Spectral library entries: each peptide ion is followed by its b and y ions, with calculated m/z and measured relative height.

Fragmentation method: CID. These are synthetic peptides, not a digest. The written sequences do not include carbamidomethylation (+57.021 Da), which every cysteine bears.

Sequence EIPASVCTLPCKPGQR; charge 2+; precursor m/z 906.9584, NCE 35
340.187: 2.1 [b_3+]
360.199: 2.1 [y_3+]
411.224: 2.1 [b_4+]
457.252: 16.7 [y_4+]
478.261: 22.9 [y_8++]
498.256: 3.1 [b_5+]
528.785: 2.1 [y_9++]
585.347: 5.2 [y_5+]
597.324: 3.1 [b_6+]
608.800: 6.2 [y_10++]
658.334: 2.1 [y_11++]
701.850: 5.2 [y_12++]
727.363: 1.0 [b_13++]
737.369: 5.2 [y_13++]
745.377: 4.2 [y_6+]
755.873: 2.1 [b_14++]
757.355: 2.1 [b_7+]
785.895: 100.0 [y_14++]
819.903: 2.1 [b_15++]
842.430: 61.5 [y_7+]
858.403: 13.5 [b_8+]
955.514: 10.4 [y_8+]
971.487: 8.3 [b_9+]
1056.562: 8.3 [y_9+]
1068.539: 2.1 [b_10+]
1216.593: 13.5 [y_10+]
1315.661: 3.1 [y_11+]
1356.665: 2.1 [b_12+]
1402.693: 2.1 [y_12+]
1570.783: 3.1 [y_14+]

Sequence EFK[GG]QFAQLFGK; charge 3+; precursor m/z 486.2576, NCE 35
147.113: 2.0 [y_1+]
204.134: 18.0 [y_2+]
232.647: 2.0 [y_4++]
260.132: 4.0 [b_3++]
277.118: 2.0 [b_2+]
296.676: 10.0 [y_5++]
324.161: 4.0 [b_4++]
332.195: 17.0 [y_6++]
351.203: 35.0 [y_3+]
397.695: 3.0 [b_5++]
405.729: 36.0 [y_7++]
433.214: 9.0 [b_6++]
464.287: 40.0 [y_4+]
469.758: 11.0 [y_8++]
497.243: 1.0 [b_7++]
519.256: 6.0 [b_3+]
553.785: 4.0 [b_8++]
590.827: 11.0 [y_9++]
592.345: 100.0 [y_5+]
627.319: 4.0 [b_9++]
647.315: 6.0 [b_4+]
655.830: 2.0 [b_10++]
663.382: 46.0 [y_6+]
664.362: 17.0 [y_10++]
810.451: 32.0 [y_7+]

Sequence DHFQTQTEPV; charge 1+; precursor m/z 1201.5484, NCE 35
400.162: 2.0 [b_3+]
528.220: 5.0 [b_4+]
629.268: 4.0 [b_5+]
757.326: 13.0 [b_6+]
858.374: 10.0 [b_7+]
987.417: 100.0 [b_8+]
1084.469: 3.0 [b_9+]
1086.521: 4.0 [y_9+]

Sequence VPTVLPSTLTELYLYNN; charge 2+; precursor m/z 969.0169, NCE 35
298.176: 3.3 [b_3+]
397.245: 10.0 [b_4+]
410.167: 33.3 [y_3+]
510.329: 65.0 [b_5+]
523.251: 31.7 [y_4+]
607.381: 3.3 [b_6+]
686.314: 43.3 [y_5+]
694.413: 8.3 [b_7+]
795.461: 16.7 [b_8+]
799.398: 33.3 [y_6+]
908.545: 36.7 [b_9+]
928.441: 16.7 [y_7+]
1009.593: 13.3 [b_10+]
1029.489: 33.3 [y_8+]
1138.635: 41.7 [b_11+]
1142.573: 15.0 [y_9+]
1251.719: 63.3 [b_12+]
1414.783: 63.3 [b_13+]
1427.705: 100.0 [y_12+]
1527.867: 61.7 [b_14+]
1540.789: 31.7 [y_13+]
1690.930: 56.7 [b_15+]

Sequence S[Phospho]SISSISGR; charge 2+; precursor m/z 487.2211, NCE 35
175.119: 8.0 [y_1+]
216.632: 4.0 [y_4++]
232.140: 20.0 [y_2+]
255.038: 15.0 [b_2+]
260.148: 1.0 [y_5++]
303.664: 1.0 [y_6++]
319.172: 84.0 [y_3+]
360.206: 7.0 [y_7++]
368.122: 9.0 [b_3+]
403.722: 2.0 [y_8++]
432.257: 30.0 [y_4+]
455.154: 20.0 [b_4+]
519.289: 49.0 [y_5+]
542.186: 3.0 [b_5+]
606.321: 100.0 [y_6+]
655.270: 4.0 [b_6+]
719.405: 21.0 [y_7+]
742.302: 2.0 [b_7+]
799.323: 2.0 [b_8+]

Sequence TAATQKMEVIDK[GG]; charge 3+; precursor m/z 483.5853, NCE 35
173.092: 8.0 [b_2+]
244.129: 4.0 [b_3+]
245.137: 3.0 [y_3++]
261.156: 11.0 [y_1+]
294.671: 2.0 [y_4++]
345.177: 2.0 [b_4+]
359.193: 1.0 [y_5++]
366.689: 1.0 [b_7++]
376.183: 20.0 [y_2+]
424.713: 1.0 [y_6++]
431.210: 5.0 [b_8++]
473.235: 2.0 [b_5+]
489.267: 6.0 [y_3+]
537.287: 8.0 [b_10++]
552.790: 4.0 [y_8++]
588.335: 5.0 [y_4+]
594.800: 11.0 [b_11++]
601.330: 3.0 [b_6+]
603.313: 12.0 [y_9++]
638.832: 100.0 [y_10++]
674.350: 3.0 [y_11++]
717.378: 2.0 [y_5+]
861.413: 3.0 [b_8+]
960.482: 5.0 [b_9+]

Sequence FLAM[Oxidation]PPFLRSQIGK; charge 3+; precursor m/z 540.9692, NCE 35
261.160: 8.0 [b_2+]
332.197: 2.0 [b_3+]
479.232: 5.0 [b_4+]
523.311: 6.0 [y_9++]
532.309: 5.0 [y_5+]
571.838: 21.0 [y_10++]
645.355: 11.0 [y_11++]
680.874: 100.0 [y_12++]
737.897: 8.0 [b_13++]

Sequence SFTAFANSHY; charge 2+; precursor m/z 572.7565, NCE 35
182.081: 6.0 [y_1+]
235.108: 28.0 [b_2+]
319.140: 7.0 [y_2+]
336.155: 22.0 [b_3+]
406.172: 11.0 [y_3+]
407.193: 18.0 [b_4+]
455.706: 37.0 [y_8++]
482.220: 11.0 [b_9++]
520.215: 50.0 [y_4+]
529.241: 3.0 [y_9++]
554.261: 41.0 [b_5+]
591.252: 74.0 [y_5+]
625.298: 20.0 [b_6+]
738.321: 100.0 [y_6+]
739.341: 32.0 [b_7+]
809.358: 44.0 [y_7+]
826.373: 2.0 [b_8+]
910.405: 76.0 [y_8+]
963.432: 12.0 [b_9+]

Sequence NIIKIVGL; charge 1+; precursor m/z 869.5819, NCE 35
341.218: 26.0 [b_3+]
469.313: 10.0 [b_4+]
529.371: 10.0 [y_5+]
582.397: 59.0 [b_5+]
642.455: 8.0 [y_6+]
681.466: 100.0 [b_6+]
738.487: 31.0 [b_7+]

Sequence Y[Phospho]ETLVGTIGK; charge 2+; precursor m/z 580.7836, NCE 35
204.134: 5.0 [y_2+]
317.218: 7.0 [y_3+]
373.080: 19.0 [b_2+]
418.266: 4.0 [y_4+]
474.127: 11.0 [b_3+]
475.287: 100.0 [y_5+]
574.356: 28.0 [y_6+]
587.211: 5.0 [b_4+]
686.280: 61.0 [b_5+]
687.440: 22.0 [y_7+]
743.301: 3.0 [b_6+]
788.488: 32.0 [y_8+]
844.349: 6.0 [b_7+]
957.433: 8.0 [b_8+]
1014.454: 2.0 [b_9+]